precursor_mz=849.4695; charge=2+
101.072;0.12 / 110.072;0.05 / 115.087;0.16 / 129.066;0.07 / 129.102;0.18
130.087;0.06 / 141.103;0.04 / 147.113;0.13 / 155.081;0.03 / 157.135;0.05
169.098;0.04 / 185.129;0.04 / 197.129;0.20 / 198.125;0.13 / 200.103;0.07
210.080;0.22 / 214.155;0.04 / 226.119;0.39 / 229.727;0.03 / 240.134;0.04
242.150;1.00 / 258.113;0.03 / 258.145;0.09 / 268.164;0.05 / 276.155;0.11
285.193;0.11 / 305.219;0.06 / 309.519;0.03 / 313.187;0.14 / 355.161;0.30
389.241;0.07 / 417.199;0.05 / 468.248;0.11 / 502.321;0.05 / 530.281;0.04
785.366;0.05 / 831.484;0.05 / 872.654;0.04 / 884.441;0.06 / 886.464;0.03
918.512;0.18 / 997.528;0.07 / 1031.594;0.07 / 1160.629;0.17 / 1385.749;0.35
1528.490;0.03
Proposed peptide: GALAPQEISTEVLIEK
Confidence: 0.99
Alternatives: n/a
Modifications: none
Monoisotopic mass: 1696.9247 Da
Matched intensity: 76%
Interpreted peaks: y1 (147.113), y2 (276.155), y3 (389.241), y4 (502.321), y7 (831.484), y8 (918.512), y9 (1031.594), y10 (1160.629), y12 (1385.749), b2 (129.066), b3 (242.150), b4 (313.187), y1-H2O (129.102), y1-NH3 (130.087), y2-H2O (258.145), a2 (101.072), a3 (214.155), a4 (285.193), internal AP-CO (141.103), internal AL-CO (157.135), internal AP (169.098), internal AL (185.129), internal PQ-CO (198.125), internal PQ (226.119), internal PQE (355.161), internal STEV (417.199), internal PQEI (468.248)

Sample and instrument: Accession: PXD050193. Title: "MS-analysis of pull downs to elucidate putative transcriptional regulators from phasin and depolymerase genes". Sample: Cupriavidus necator H16. The enzyme used for digestion was trypsin. Instrument = Q Exactive HF. Fragment m/z values are singly charged equivalents where a charge could be assigned, and as recorded otherwise.